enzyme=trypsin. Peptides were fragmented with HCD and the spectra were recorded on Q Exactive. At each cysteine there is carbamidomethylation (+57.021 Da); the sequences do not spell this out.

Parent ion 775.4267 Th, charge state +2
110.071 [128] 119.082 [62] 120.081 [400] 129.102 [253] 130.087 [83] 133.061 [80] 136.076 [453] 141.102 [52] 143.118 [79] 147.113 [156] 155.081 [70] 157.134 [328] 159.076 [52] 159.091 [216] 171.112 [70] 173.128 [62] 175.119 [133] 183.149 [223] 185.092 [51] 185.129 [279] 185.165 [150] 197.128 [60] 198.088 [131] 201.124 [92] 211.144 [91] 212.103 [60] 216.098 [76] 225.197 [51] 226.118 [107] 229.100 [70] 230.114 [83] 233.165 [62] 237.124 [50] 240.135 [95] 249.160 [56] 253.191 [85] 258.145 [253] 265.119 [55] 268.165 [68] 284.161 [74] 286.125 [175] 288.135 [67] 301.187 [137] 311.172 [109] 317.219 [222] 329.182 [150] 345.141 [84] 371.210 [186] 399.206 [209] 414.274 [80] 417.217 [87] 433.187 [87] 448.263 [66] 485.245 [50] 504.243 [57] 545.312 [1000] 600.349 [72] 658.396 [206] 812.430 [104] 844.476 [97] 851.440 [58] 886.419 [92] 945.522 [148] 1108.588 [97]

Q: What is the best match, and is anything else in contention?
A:
  LASGLYTWLPMGLK (confident, 99%)

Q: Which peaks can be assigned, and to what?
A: 545.312 y5; 136.076 Y immonium; 157.134 a2; 185.129 b2; 129.102 y1-H2O; 258.145 int(SGL); 183.149 int(LP-CO); 317.219 y3; 159.091 W immonium; 399.206 int(LPMG); 658.396 y6; 286.125 int(PMG); 147.113 y1; 329.182 b4; 945.522 y8; 301.187 a4; 198.088 int(ASG-H2O); 311.172 b4-H2O; 1108.588 y9; 844.476 y7; 240.135 int(SGL-H2O); 211.144 int(LP); 130.087 y1-NH3; 143.118 int(GL-CO); 216.098 int(ASG); 171.112 int(GL); 229.100 int(PM); 288.135 int(TW); 448.263 y4; 265.119 int(YT); 159.076 int(AS); 237.124 int(YT-CO)

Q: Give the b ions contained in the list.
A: b2 and b4.